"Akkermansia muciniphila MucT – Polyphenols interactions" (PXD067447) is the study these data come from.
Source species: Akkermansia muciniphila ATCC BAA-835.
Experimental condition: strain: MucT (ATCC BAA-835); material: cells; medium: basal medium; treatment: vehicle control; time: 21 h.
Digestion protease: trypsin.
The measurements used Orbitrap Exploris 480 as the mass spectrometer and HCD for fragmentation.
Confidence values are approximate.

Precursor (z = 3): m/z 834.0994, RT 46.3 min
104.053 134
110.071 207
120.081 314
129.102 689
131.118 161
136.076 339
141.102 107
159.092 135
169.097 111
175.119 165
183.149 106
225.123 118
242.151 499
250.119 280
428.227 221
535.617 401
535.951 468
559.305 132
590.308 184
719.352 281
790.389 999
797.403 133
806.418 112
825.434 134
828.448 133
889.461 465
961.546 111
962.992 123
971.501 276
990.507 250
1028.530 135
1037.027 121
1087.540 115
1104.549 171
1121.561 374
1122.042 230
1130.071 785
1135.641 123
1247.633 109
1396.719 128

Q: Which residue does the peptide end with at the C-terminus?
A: R, arginine.

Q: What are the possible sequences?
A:
#1 IQWMPRPIISCANTVAENMGIR 90%

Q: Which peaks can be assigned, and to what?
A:
ion	m/z
y7	790.389
y20(2+)	1130.071
b2	242.151
y8	889.461
y20-NH3(2+)	1121.561
y6	719.352
y18(2+)	971.501
y9	990.507
b3	428.227
y5	590.308
y10	1104.549
y1	175.119
Imm-W	159.092
Imm-M	104.053
b14-H2O(2+)	797.403
b12	1396.719
y18-NH3(2+)	962.992
b9	1135.641
y19(2+)	1037.027
b2-NH3	225.123
b14(2+)	806.418

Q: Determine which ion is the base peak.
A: The peak at m/z 790.389 is y7: the last 7 residues (AENMGIR), charge 1+.

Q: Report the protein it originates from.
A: Ferredoxin (Amuc_1611, B2ULY7), residues 73 to 94.